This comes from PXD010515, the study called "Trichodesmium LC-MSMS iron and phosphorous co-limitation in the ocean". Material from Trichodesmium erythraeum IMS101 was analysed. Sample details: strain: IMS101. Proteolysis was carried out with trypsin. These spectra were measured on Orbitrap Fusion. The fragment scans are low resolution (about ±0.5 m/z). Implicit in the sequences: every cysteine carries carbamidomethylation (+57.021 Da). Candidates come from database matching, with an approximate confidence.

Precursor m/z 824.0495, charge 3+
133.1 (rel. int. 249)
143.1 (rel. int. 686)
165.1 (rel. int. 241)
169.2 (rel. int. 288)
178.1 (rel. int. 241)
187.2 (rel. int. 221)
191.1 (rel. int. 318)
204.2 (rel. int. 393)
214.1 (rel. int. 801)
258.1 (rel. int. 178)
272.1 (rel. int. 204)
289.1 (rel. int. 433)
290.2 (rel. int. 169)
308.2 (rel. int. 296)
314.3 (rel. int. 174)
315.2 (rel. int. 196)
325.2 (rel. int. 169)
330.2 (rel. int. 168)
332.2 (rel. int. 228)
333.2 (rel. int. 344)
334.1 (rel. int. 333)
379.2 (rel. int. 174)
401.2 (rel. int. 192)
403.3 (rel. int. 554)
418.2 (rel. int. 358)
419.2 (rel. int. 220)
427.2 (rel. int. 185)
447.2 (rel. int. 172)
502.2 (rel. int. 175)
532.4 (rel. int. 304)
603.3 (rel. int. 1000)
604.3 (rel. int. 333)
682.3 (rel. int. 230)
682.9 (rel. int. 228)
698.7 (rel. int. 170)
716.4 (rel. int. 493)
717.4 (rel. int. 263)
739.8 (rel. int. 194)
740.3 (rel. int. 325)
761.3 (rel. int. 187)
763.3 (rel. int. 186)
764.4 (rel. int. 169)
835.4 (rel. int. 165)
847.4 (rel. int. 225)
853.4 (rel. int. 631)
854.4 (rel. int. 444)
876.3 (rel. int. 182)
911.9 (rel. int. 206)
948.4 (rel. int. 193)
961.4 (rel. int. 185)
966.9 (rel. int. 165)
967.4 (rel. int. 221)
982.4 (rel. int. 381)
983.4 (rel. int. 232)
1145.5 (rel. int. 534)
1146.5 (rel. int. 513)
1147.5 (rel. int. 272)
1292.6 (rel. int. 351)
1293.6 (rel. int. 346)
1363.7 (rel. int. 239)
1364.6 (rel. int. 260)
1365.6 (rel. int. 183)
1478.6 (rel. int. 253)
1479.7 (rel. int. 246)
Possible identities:
  AAAFCQETLDAFYEHIAEAQGK - 99%
Modifications: only the fixed ones; Calculated monoisotopic mass: 2469.1271 Da; Mass error: -0.2 ppm; Protein: Sulfotransferase (Tery_1481, Q115Q4); Organism: Trichodesmium erythraeum; Measured neutral mass: 2469.127 Da
Fragment assignments: 603.3: y6+; 214.1: b3+; 143.1: b2+; 853.4: y8+; 403.3: y4+; 1145.5: y10+; 716.4: y7+; 854.4: y8+ iso1; 204.2: y2+; 982.4: y9+; 1292.6: y11+; 1293.6: y11+ iso1; 333.2: a4+; 604.3: y6+ iso1; 740.3: y13++; 532.4: y5+; 717.4: y7+ iso1; 1478.6: y13+; 1479.7: y13+ iso1; 1363.7: y12+; 983.4: y9+ iso1; 682.3: y12++; 332.2: y3+; 187.2: y2-NH3+; 911.9: y16++; 315.2: y3-NH3+; 761.3: b7-NH3+; 427.2: y8++; 314.3: y3-H2O+; 325.2: b6++; 966.9: y17-NH3++ or y17-H2O++; 835.4: y8-H2O+